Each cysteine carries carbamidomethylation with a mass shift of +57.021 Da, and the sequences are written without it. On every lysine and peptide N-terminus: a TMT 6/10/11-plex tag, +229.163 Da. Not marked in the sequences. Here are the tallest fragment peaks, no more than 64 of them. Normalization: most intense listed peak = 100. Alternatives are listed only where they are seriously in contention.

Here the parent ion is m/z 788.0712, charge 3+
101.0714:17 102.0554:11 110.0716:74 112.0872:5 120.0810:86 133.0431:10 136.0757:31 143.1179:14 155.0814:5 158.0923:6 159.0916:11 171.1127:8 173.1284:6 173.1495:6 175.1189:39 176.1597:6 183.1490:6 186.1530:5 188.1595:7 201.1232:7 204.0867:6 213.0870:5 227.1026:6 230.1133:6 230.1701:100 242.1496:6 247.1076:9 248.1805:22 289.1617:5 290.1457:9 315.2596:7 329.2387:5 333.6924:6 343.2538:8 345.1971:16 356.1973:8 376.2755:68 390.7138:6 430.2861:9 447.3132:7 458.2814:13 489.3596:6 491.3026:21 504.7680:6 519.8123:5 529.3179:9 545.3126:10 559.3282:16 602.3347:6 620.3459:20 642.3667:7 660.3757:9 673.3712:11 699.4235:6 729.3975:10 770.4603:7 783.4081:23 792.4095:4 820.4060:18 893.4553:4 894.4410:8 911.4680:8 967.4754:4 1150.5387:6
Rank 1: DITTCFGGSLGIQYEDK - 0.99
Formula: C98[13C]8H166N22[15N]2O34S | Calculated monoisotopic mass: 2361.1928 Da | Bond coverage: 11 of 16 | Protein match: Complement component C8 alpha chain (C8A, P07357) | Protein's organism: Homo sapiens | Neutral mass: 2361.192 Da
Peak identities:
- 101.0714: imm. Q
- 102.0554: imm. E
- 120.0810: imm. F
- 133.0431: imm. C(cam)
- 136.0757: imm. Y
- 143.1179: internal-LG-CO
- 171.1127: internal-LG
- 173.1284: internal-SL-CO
- 201.1232: internal-SL
- 230.1701: intact tag
- 242.1496: internal-IQ
- 345.1971: b(1)
- 376.2755: y(1)
- 430.2861: a(2)
- 458.2814: b(2)
- 491.3026: y(2)
- 559.3282: b(3)
- 602.3347: y(3)-H2O
- 620.3459: y(3)
- 642.3667: b(4)-H2O
- 660.3757: b(4)
- 783.4081: y(4)
- 792.4095: a(5)
- 820.4060: b(5)
- 893.4553: y(5)-H2O
- 894.4410: y(5)-NH3
- 911.4680: y(5)
- 967.4754: b(6)
- 1150.5387: b(9)-H2O

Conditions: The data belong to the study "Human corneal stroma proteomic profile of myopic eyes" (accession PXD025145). Sample organism: Homo sapiens. Recorded for this sample: run type: fraction series; material: corneal stroma tissue (surgical lenticule); clinical group: myopia; tmt channels: low myopia (3 pools) and high myopia (3 pools); fraction: fraction 8. Proteins were subjected to digestion with trypsin. The peptide ions were fragmented by HCD; the mass spectrometer was Q Exactive.